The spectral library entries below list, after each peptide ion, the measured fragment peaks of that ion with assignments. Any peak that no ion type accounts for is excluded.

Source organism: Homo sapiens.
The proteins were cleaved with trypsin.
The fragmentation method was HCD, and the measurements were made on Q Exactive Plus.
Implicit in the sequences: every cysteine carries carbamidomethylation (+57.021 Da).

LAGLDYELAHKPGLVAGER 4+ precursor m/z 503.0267
<peaks>
110.072 (27) (immonium H)
136.076 (28) (immonium Y)
143.118 (61) (int. GL-CO)
157.133 (58) (a2)
171.113 (19) (int. GL)
175.118 (23) (y1)
185.129 (28) (b2)
185.164 (37) (int. LV-CO)
209.103 (16) (int. AH)
213.160 (13) (int. LV)
242.149 (15) (b3)
266.161 (25) (int. HK)
286.139 (17) (int. GLD)
341.218 (15) (int. GLVA)
432.219 (26) (y4)
531.288 (13) (y5)
532.303 (14) (y10++)
624.366 (17) (y12++)
688.885 (20) (y13++)
770.413 (20) (y14++)
798.445 (100) (y8)
827.929 (45) (y15++)
926.537 (20) (y9)
</peaks>
Posterior probability: 99%

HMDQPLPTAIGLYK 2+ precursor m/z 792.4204
<peaks>
101.071 (40) (immonium Q)
110.072 (100) (immonium H)
129.102 (51) (y1-H2O)
130.086 (8) (y1-NH3)
136.076 (62) (immonium Y)
147.113 (44) (y1)
157.134 (37) (int. AI-CO)
185.129 (57) (int. AI)
241.113 (8) (a2)
269.106 (45) (b2)
270.147 (10) (int. PTA)
310.179 (15) (y2)
366.123 (33) (b3-H2O)
384.133 (33) (b3)
480.280 (30) (y4)
512.195 (39) (b4)
722.331 (34) (b6)
862.496 (14) (y8)
1072.639 (32) (y10)
1104.532 (12) (b10)
</peaks>
Posterior probability: 90%

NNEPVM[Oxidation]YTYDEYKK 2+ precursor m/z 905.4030
<peaks>
129.102 (49) (y1-H2O)
136.075 (9) (immonium Y)
147.113 (22) (y1)
212.066 (35) (b2-NH3)
229.093 (100) (b2)
341.109 (9) (b3-NH3)
344.163 (21) (int. PVM[Oxidation])
358.135 (43) (b3)
682.345 (7) (y5)
726.836 (40) (y11++)
782.358 (8) (y12-H2O++)
845.400 (10) (y6)
946.450 (25) (y7)
1109.521 (22) (y8)
1192.555 (20) (y9-CH4SO)
1256.543 (8) (y9)
1388.673 (51) (y11-CH4SO)
1452.669 (44) (y11)
</peaks>
Posterior probability: 99%